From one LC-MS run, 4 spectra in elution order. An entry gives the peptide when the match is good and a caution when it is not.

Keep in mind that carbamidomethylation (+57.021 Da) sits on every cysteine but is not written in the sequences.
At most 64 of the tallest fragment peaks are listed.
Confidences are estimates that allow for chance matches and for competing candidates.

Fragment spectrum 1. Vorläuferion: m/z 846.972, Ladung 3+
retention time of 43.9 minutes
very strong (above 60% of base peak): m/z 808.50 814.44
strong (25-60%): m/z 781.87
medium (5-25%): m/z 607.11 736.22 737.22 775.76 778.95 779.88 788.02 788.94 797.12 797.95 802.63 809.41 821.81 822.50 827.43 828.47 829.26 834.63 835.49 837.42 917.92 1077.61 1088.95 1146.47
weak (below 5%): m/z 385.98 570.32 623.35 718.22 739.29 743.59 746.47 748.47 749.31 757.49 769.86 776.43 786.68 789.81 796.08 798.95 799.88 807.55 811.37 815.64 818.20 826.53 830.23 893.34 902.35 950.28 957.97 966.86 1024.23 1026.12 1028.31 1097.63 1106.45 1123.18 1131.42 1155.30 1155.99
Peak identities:
ion	m/z
y5	607.11
y10(2+)	623.35
y6	736.22
y6 13C	737.22
b13-H3PO4(2+)	746.47
b14-H3PO4(2+)	797.12
precursor-H3PO4(3+)	814.44
y13(2+)	821.81
b16-H3PO4(2+)	917.92
b19-H3PO4(2+)	1097.63
y9	1131.42
Peptide: NDGVKES[+79.9663]SES[+79.9663]TNT[+79.9663]TIEDEDTK (35%); or NDGVKESS[+79.9663]ES[+79.9663]TNT[+79.9663]TIEDEDTK (15%); or NDGVKES[+79.9663]SEST[+79.9663]NT[+79.9663]TIEDEDTK (10%); or NDGVKESS[+79.9663]EST[+79.9663]NT[+79.9663]TIEDEDTK (5%)
The site of the modification is ambiguous.

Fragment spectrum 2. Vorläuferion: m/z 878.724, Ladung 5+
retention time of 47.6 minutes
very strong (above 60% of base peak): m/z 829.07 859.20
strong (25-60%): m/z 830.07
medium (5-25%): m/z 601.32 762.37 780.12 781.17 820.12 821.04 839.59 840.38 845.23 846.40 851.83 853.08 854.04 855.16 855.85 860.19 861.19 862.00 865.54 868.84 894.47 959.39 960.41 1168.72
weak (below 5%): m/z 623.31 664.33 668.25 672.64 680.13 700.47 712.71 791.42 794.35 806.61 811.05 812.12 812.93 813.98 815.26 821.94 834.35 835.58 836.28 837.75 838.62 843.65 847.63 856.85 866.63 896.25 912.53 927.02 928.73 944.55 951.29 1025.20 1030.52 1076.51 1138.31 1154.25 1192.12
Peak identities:
ion	m/z
y7	815.26
precursor-H3PO4(5+)	859.20
Peptide: EEEEEGEKEEEEEGQEEEEEEDEGVKS[+79.9663]DQAEEGGS[+79.9663]EK isolated at M+1 (45%)

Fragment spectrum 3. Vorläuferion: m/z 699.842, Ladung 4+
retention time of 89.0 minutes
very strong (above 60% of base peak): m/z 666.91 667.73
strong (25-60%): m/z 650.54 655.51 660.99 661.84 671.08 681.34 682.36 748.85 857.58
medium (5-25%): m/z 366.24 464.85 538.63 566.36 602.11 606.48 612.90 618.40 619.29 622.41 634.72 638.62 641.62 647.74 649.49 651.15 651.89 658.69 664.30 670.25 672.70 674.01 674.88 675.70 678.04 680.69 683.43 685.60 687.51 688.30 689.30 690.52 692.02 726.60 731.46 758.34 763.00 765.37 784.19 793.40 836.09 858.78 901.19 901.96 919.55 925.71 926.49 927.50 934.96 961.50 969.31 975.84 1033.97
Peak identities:
ion	m/z
b11-H3PO4(2+)	566.36
y6	618.40
y14(2+)	692.02
y7	731.46
y16(2+)	784.19
y17(2+)	857.58
y9	927.50
b18(2+) or b19-H3PO4(2+)	934.96
b9	969.31
Peptide: RGSGS[+79.9663]VDETLFALPAASEPVIPSSAEK isolated at M+1 (20%); or RGS[+79.9663]GSVDETLFALPAASEPVIPSSAEK isolated at M+1 (20%)
The site of the modification is ambiguous.

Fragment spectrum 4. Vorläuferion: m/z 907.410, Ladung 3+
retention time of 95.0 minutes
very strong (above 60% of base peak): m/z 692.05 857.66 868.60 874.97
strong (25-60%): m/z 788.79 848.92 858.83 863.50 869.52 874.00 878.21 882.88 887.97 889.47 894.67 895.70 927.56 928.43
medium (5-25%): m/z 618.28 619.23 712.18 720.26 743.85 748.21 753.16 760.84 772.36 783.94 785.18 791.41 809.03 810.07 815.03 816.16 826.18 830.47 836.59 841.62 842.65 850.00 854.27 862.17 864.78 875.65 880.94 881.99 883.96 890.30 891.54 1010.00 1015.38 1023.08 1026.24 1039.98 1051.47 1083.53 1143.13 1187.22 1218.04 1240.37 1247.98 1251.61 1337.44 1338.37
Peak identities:
ion	m/z
y6	618.28
y14(2+)	692.05
b15(2+)	788.79
y8	830.47
y17(2+)	857.66
precursor-H3PO4(3+)	874.00
b17-H2O(2+)	887.97
y9	927.56
b20(2+) or b21-H3PO4(2+)	1051.47
b23(2+)	1187.22
y24(2+)	1247.98
b12	1337.44
b12 13C	1338.37
Peptide: GS[+79.9663]GS[+79.9663]VDETLFALPAASEPVIPSSAEK isolated at M+1 (30%); or GSGS[+79.9663]VDET[+79.9663]LFALPAASEPVIPSSAEK isolated at M+1 (30%); or GS[+79.9663]GSVDET[+79.9663]LFALPAASEPVIPSSAEK isolated at M+1 (25%)
The site of the modification is ambiguous.

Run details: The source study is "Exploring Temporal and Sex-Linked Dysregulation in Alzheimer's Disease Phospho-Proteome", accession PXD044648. Species of origin: Mus musculus. Digestion protease: trypsin. Mass spectrometer LTQ Orbitrap Elite, fragmentation CID. Fragment tolerance: 0.5 m/z.